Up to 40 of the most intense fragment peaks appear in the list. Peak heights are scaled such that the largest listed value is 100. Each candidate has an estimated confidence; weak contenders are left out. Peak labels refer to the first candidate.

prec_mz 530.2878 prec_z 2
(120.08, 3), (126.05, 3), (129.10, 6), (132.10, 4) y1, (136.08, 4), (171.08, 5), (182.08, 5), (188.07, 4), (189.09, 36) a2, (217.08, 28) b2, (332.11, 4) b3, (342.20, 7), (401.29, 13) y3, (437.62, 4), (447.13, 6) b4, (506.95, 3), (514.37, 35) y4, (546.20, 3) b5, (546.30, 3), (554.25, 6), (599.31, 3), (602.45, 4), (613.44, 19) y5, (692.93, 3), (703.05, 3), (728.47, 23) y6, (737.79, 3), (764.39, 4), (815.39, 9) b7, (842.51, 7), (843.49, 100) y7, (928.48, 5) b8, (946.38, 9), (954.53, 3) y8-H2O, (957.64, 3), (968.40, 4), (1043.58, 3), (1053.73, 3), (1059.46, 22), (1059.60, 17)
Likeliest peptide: SEDDVIRLI (65%) or SDEDVIRLI (10%)

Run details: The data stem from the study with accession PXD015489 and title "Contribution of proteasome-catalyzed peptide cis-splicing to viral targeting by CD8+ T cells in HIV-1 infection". The sample material stems from Homo sapiens. Protease digestion: not performed. The experiment used Orbitrap Fusion Lumos as its mass spectrometer.